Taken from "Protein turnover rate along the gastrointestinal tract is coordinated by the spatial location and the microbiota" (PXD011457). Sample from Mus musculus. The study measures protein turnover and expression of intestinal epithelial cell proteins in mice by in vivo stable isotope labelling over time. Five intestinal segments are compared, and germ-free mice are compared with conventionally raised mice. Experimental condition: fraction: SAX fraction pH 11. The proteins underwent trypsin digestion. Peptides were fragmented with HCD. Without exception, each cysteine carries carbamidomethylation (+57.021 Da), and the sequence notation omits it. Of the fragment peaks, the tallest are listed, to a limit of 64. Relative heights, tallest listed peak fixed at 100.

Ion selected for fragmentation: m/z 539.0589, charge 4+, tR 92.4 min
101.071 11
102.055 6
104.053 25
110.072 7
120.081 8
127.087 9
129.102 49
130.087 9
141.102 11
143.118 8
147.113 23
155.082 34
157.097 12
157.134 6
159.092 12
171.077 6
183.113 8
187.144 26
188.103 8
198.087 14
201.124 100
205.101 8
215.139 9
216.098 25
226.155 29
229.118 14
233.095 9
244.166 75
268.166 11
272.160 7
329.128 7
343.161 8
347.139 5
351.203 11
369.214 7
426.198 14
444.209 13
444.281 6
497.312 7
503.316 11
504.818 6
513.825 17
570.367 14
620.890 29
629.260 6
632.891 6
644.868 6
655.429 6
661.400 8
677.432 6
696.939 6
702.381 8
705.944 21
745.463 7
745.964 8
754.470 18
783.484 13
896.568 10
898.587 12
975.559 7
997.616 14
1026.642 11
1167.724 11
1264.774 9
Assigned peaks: 147.11 -> y1 | 244.17 -> y2 | 898.59 -> y8 | 1026.64 -> y9 | 513.83 -> y9^2 | 570.37 -> y10^2 | 620.89 -> y11^2 | 677.43 -> y12^2 | 705.94 -> y13^2 | 754.47 -> y14^2 | 503.32 -> y14^3 | 229.12 -> b2 | 343.16 -> b3 | 444.21 -> b4 | 129.10 -> y1-18 | 130.09 -> y1-17 | 226.16 -> y2-18 | 504.82 -> y9-18^2 | 696.94 -> y13-18^2 | 745.46 -> y14-18^2 | 426.20 -> b4-18 | 629.26 -> b6-17 | 201.12 -> a2 | 127.09 -> int PG-28 | 155.08 -> int PG | 187.14 -> int LT-28 | 188.10 -> int NT-28 | 198.09 -> int NT-18 | 205.10 -> int TM-28 | 215.14 -> int LT | 216.10 -> int NT | 233.10 -> int TM | 268.17 -> int PGL | 272.16 -> int GLT | 329.13 -> int NTM-18 | 347.14 -> int NTM | 369.21 -> int PGLT | 101.07 -> Q immonium | 104.05 -> M immonium | 745.96 -> y14-18^2 13C
Proposed sequence: DLNTMAPGLTIQAVRVTKPK [0.99]
Precursor error: +1.2 ppm; Explained intensity: 78%; Cleavages seen: 12 of 19; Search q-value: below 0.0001; Stretches of unproven order: D1-L2, M5-A6, A13-K18